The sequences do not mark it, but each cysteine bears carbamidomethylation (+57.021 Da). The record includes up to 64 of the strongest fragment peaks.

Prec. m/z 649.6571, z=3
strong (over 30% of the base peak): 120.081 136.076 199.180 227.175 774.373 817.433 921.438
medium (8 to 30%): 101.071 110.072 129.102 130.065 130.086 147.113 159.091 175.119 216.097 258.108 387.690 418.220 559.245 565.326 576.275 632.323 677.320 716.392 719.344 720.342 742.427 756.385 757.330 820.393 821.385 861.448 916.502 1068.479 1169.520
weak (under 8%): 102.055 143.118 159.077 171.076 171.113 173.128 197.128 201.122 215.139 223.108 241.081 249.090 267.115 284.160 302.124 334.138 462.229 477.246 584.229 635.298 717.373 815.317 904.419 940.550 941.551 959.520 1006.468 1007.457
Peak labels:
147.113	y_1 +K
462.229	y_4 +NNS
576.275	y_5 +N
677.320	y_6 +T
774.373	y_7 +P
387.690	y_7²⁺
921.438	y_8 +F
1068.479	y_9 +M(+15.99)
1169.520	y_10 +T
227.175	b_2 +LI
129.102	y_1-H2O
130.086	y_1-NH3
223.108	y_4-NH3²⁺
559.245	y_5-NH3
904.419	y_8-NH3
199.180	a_2
173.128	internal-SL-CO
197.128	internal-LT-H2O
201.122	internal-SL
215.139	internal-LT
216.097	internal-TN
249.090	internal-TM(+15.99)
120.081	immonium F
136.076	immonium Y
Candidate peptides: {"LIYSTSLTM(+15.99)FPTNNNSK": 0.99}
Mods: oxidation on M9; Chemical formula: C85H135N21O29S; Calculated mass: 1945.9455 Da; Precursor mass error: +2.0 ppm; Bonds covered: 9 of 16; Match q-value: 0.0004; Measured neutral mass: 1945.949 Da; Stretches of unproven order: Y3-L7, N14-S16

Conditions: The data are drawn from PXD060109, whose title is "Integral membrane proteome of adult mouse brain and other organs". This one is from Mus musculus. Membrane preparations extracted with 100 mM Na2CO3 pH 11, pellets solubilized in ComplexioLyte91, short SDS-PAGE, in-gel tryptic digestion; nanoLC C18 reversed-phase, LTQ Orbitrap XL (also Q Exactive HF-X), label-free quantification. Sample conditions: genotype: wild type; material: spleen; extract: integral membrane fraction (carbonate-extracted); time: adult. The enzyme used for digestion was trypsin.